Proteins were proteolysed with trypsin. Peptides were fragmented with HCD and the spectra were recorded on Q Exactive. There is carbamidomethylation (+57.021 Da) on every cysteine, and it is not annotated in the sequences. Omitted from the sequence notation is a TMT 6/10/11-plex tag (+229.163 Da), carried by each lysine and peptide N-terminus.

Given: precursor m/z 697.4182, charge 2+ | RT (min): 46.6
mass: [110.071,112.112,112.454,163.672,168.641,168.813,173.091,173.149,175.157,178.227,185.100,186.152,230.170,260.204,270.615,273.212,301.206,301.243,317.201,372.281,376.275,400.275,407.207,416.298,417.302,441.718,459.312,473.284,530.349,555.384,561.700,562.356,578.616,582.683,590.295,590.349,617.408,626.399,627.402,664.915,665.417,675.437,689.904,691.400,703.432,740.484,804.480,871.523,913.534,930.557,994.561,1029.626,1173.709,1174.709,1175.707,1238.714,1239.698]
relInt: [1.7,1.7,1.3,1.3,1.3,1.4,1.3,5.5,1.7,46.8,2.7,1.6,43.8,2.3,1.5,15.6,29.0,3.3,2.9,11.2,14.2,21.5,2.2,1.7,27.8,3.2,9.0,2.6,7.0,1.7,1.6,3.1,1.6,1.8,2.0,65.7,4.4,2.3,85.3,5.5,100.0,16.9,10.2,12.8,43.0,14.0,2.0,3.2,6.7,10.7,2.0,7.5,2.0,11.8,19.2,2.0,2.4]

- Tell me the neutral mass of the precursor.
  Result 1392.822 Da; calc: (m/z − 1.00728) × 2.

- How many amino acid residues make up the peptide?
  8 residues long.

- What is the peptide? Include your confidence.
  AVW(+3.99)LPAM(+15.99)K
Est. probability: 90%
Lower-ranked matches: none found

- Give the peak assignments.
  665.417 is parent-CH4SO++, 627.402 is y4-CH4SO, 590.349 is b3, 230.170 is cleaved tag, 703.432 is b4, 301.206 is b1, 400.275 is b2, 675.437 is a4, 273.212 is a1, 376.275 is y1, 740.484 is y5-CH4SO, 691.400 is y4, 372.281 is a2, 930.557 is y6-CH4SO, 459.312 is y2-CH4SO, 1029.626 is y7-CH4SO, 530.349 is y3-CH4SO, 871.523 is b6, 562.356 is a3, 804.480 is y5, 994.561 is y6